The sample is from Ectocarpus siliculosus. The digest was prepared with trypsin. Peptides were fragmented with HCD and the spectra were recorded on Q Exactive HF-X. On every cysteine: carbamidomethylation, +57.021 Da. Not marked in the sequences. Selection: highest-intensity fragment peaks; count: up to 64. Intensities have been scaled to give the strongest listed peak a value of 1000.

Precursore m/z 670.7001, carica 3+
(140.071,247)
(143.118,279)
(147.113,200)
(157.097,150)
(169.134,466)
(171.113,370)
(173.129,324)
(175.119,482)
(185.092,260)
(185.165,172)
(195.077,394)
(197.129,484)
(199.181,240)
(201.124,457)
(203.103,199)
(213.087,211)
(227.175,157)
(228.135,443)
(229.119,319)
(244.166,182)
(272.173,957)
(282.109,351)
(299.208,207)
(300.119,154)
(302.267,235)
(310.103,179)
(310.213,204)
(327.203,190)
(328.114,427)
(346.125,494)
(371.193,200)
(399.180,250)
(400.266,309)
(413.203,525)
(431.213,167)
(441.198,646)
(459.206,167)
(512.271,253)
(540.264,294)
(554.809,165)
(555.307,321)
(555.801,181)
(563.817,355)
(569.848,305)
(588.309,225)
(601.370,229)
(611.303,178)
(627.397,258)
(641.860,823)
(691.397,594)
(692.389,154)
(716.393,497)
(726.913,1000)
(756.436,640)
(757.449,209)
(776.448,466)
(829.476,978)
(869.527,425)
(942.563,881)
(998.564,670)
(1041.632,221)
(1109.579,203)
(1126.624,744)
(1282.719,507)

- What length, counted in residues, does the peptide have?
  Peptide length = 18 residues.

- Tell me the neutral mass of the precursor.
  Multiplying (m/z − 1.00728) by 3 gives a neutral mass of 2009.078 Da.

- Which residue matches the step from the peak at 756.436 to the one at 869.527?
  Spacing 113.091 -> leucine or isoleucine (L/I), residue mass 113.084.

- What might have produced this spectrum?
    ETDLVAVGVQEIENLKPR: 99%

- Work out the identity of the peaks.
  y1: 175.119
y2: 272.173
y3: 400.266
y5: 627.397
y6: 756.436
y7: 869.527
y8: 998.564
y9: 1126.624
y9 2+: 563.817
y11: 1282.719
y11 2+: 641.860
y12 2+: 691.397
y13 2+: 726.913
y14 2+: 776.448
b3: 346.125
b4: 459.206
y9-H2O 2+: 554.809
y9-NH3 2+: 555.307
b2-H2O: 213.087
b3-H2O: 328.114
b4-H2O: 441.198
b5-H2O: 540.264
b6-H2O: 611.303
a2: 203.103
a4: 431.213
int. VA-CO: 143.118
int. VG: 157.097
int. VA: 171.113
int. DL-CO: 201.124
int. VQ: 228.135
int. DL: 229.119
int. VAVG: 327.203
int. QEI: 371.193
Likely interfering peptide: DSPVIIDELIAR (2+, m/z 670.87): b3 300.119, b5 512.271, y5 601.370, y6 716.393, y7 829.476, y8 942.563, y9 1041.632